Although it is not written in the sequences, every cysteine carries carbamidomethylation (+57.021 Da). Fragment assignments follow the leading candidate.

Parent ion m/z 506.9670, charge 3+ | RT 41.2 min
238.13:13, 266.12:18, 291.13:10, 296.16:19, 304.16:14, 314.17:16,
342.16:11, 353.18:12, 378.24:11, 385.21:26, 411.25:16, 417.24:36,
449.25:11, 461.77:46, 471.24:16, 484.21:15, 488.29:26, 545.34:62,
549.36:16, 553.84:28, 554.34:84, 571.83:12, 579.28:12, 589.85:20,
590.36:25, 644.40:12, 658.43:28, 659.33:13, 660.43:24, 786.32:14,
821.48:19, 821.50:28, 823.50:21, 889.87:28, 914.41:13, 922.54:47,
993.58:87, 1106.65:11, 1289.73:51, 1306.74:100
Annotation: 304.16 -> y(2), 417.24 -> y(3), 545.34 -> y(4), 658.43 -> y(5), 821.48 -> y(6), 411.25 -> y(6)^2, 922.54 -> y(7), 461.77 -> y(7)^2, 993.58 -> y(8), 1106.65 -> y(9), 553.84 -> y(9)^2, 1306.74 -> y(11), 488.29 -> y(8)-18^2, 1289.73 -> y(11)-17, 296.16 -> internal LEA-18, 314.17 -> internal LEA, 385.21 -> internal EAIA
Potential peptides:
1. VLEAIATYLKLER, probability 99%
Calculated mass: 1517.8817 Da
Explained intensity: 59%
Protein: 2-oxoglutarate-dependent ethylene/succinate-forming enzyme (CCNA_00200, A0A0H3C4P2)
Neutral mass: 1517.879 Da
Residues whose order the peaks leave open: V1-L2, E3-A4, E12-R13

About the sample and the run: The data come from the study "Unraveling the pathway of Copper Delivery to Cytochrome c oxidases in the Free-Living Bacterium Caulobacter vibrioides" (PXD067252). The sample under study is from Caulobacter vibrioides NA1000. Recorded for this sample: strain: NA1000; material: whole cells. Protease for the digest: trypsin. Spectra from timsTOF Pro.